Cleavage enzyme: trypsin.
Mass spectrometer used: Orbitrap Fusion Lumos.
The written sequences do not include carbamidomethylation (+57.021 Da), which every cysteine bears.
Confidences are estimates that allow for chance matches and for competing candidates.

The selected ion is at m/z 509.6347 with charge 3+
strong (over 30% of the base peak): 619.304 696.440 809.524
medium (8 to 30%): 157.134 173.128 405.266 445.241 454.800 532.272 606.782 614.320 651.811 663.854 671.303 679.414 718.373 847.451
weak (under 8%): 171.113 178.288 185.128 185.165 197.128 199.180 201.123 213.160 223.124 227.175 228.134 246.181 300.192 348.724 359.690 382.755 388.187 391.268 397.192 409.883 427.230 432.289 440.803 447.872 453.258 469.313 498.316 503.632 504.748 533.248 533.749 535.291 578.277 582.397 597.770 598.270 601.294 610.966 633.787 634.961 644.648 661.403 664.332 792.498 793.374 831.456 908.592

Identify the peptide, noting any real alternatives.
KQLVLNLVSSPGSGK, probability 0.99

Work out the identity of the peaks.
[(619.304, "y7+"), (809.524, "b7+"), (696.440, "b6+"), (445.241, "y5+"), (718.373, "y8+"), (405.266, "b7++"), (532.272, "y6+"), (454.800, "b8++"), (679.414, "b6-NH3+"), (469.313, "b4+"), (582.397, "b5+"), (359.690, "y8++"), (792.498, "b7-NH3+"), (348.724, "b6++"), (831.456, "y9+"), (228.134, "int(LN)"), (503.632, "parent-H2O+++"), (185.165, "int(LV-CO)"), (601.294, "y7-H2O+"), (498.316, "b9++"), (223.124, "y5++"), (213.160, "int(LV)"), (427.230, "y5-H2O+"), (908.592, "b8+"), (300.192, "int(LVS)")]

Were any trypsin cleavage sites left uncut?
The chain stayed uncut after K1, which makes 1.